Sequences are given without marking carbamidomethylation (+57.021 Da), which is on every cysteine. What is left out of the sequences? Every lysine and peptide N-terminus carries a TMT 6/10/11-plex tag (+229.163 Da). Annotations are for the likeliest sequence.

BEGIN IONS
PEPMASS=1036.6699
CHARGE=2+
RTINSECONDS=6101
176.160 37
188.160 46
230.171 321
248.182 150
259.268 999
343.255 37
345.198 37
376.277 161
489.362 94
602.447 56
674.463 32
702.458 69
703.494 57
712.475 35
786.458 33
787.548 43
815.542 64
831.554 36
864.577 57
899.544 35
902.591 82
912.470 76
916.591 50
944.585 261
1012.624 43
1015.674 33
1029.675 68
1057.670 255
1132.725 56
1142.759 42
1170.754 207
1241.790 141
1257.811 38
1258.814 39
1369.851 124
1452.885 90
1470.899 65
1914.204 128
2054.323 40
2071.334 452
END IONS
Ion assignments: 230.171 -> whole tag, 944.585 -> b4, 1057.670 -> b5, 1170.754 -> b6, 376.277 -> y1, 1241.790 -> b7, 1369.851 -> b8, 489.362 -> y2, 1452.885 -> b9-H2O, 902.591 -> y6, 702.458 -> b2, 1029.675 -> a5, 1470.899 -> b9, 815.542 -> b3, 864.577 -> y11++, 703.494 -> y4, 602.447 -> y3, 916.591 -> a4, 787.548 -> a3, 1142.759 -> a6, 1258.814 -> y9 13C, 1257.811 -> y9, 345.198 -> b1, 831.554 -> y5, 1015.674 -> y7, 674.463 -> a2
Best match: DKLELIAQTLLK, firm, 99%
Precursor error: +1.3 ppm
Share of listed intensity explained: 54%
Backbone bonds with an ion: 11 of 11
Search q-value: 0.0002
From protein: ATP-dependent zinc metalloprotease FtsH (ftsH, P37476)
Precursor neutral mass: 2071.325 Da
Order taken from the database: none

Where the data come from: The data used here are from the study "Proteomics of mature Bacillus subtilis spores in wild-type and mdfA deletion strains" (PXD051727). Species: Bacillus subtilis PY79. Experimental condition: strain: PY79; material: mature spores; extract: high pH reversed-phase peptide fraction; fraction: 8. enzyme=trypsin. What were the spectra measured on? Orbitrap Fusion.